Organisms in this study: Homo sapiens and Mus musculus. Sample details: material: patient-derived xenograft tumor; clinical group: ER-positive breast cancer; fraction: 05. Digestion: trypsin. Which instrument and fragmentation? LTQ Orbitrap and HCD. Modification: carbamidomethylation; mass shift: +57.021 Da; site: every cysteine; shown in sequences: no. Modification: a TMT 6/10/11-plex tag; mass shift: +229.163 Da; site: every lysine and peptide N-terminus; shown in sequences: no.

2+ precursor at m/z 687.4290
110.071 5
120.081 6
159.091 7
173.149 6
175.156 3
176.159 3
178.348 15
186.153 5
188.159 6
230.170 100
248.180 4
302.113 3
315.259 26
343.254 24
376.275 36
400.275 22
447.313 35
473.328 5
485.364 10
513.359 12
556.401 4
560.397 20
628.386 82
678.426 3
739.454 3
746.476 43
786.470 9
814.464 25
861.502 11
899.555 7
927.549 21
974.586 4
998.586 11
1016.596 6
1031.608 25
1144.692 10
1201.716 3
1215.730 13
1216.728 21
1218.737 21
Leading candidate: IGLDWLAK [confident, 99%]
Modifications: only the fixed ones
Chemical formula: C60[13C]8H110N12[15N]2O15
Calculated monoisotopic mass: 1372.8484 Da
Error: -3.6 ppm
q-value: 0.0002
Peaks accounted for: 159.091 Imm-W, 230.170 intact tag, 302.113 internal-DW, 315.259 a1, 343.254 b1, 376.275 y1, 400.275 b2, 447.313 y2, 485.364 a3, 513.359 b3, 560.397 y3, 628.386 b4, 678.426 precursor-18^2+, 746.476 y4, 786.470 a5, 814.464 b5, 861.502 y5, 899.555 a6, 927.549 b6, 974.586 y6, 998.586 b7, 1031.608 y7